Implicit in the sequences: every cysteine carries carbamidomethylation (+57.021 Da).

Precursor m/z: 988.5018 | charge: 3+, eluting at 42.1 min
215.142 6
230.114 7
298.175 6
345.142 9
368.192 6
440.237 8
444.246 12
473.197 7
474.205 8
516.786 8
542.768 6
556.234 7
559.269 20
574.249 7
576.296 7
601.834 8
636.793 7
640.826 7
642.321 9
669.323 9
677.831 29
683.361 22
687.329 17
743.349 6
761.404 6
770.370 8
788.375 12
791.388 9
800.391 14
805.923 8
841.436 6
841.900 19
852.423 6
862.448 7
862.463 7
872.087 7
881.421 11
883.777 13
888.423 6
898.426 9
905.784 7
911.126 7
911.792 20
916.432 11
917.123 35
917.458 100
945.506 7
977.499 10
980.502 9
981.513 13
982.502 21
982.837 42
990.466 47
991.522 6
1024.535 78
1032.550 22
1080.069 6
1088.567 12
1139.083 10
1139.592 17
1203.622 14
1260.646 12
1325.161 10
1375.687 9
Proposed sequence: TITQDQTQPAAQAMLYGIGLTEEDLKK
Estimated confidence: probable, 90%
Theoretical neutral mass: 2962.4958 Da | Explained intensity: 60% | Order not shown by the fragments: T1-I2, T3-Q4, P9-L15, G17-I18, G19-L20, E22-K27
Fragment matches:
  761.404 y_6
  862.448 y_7
  1032.550 y_9
  516.786 y_9 2+
  601.834 y_11 2+
  683.361 y_12 2+
  1024.535 y_19 2+
  1088.567 y_20 2+
  1139.083 y_21 2+
  1260.646 y_23 2+
  917.123 y_25 3+
  215.142 b_2
  444.246 b_4
  559.269 b_5
  687.329 b_6
  788.375 b_7
  916.432 b_8
  1080.069 y_20-NH3 2+
  298.175 b_3-H2O
  669.323 b_6-H2O
  770.370 b_7-H2O
  898.426 b_8-H2O
  982.502 precursor-H2O 3+
  982.837 precursor-NH3 3+
  230.114 int TQ
  345.142 int TQD
  368.192 int QPAA
  473.197 int TQDQ
  917.458 y_25 3+ 13C
  1139.592 y_21 2+ 13C

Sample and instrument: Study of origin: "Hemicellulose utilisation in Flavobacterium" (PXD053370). The sample comes from Flavobacterium sp. F52. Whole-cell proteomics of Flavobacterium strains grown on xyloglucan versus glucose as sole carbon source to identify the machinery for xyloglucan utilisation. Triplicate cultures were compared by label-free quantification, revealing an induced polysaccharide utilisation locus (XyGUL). Conditions of this sample: strain: DSM2064 (UW101); material: whole cells; medium: minimal A medium with xyloglucan. Enzymatic digestion was performed using trypsin. The measurements were made on Orbitrap Fusion.